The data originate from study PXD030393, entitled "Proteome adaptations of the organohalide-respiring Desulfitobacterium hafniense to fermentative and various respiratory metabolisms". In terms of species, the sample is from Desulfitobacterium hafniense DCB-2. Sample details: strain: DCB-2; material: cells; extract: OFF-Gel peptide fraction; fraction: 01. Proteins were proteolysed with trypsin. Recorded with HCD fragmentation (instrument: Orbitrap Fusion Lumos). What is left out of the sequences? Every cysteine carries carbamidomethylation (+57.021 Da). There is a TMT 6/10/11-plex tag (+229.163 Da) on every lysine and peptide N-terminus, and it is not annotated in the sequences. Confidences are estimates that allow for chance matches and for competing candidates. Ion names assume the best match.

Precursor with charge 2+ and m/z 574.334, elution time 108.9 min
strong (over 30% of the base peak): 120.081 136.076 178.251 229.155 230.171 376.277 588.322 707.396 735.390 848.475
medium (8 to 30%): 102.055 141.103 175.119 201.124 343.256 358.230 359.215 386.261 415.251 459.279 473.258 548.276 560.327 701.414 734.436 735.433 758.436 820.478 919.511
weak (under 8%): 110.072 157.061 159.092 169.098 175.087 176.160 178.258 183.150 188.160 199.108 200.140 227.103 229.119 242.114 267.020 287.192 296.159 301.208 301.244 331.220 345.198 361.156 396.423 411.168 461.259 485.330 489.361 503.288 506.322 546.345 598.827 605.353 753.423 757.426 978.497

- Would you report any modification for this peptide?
  None.

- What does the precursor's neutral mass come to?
  M = (m/z − 1.00728) × 2 = 1146.653 Da.

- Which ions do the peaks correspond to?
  {"y2": 229.155, "b1": 287.192, "b2": 358.230, "b3": 459.279, "b4": 588.322, "b5": 735.390, "b6": 848.475, "b7": 919.511, "a4": 560.327, "a5": 707.396, "a6": 820.478, "imm(E)": 102.055, "imm(F)": 120.081, "tag ion": 230.171}

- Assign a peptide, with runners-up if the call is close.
  GATEFIAPL
ID confidence: near certain

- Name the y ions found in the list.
  y2.

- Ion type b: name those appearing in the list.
  b1, b2, b3, b4, b5, b6 and b7.

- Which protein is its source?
  Coenzyme A biosynthesis bifunctional protein CoaBC (coaBC, B8FSC0), residues 41 to 49.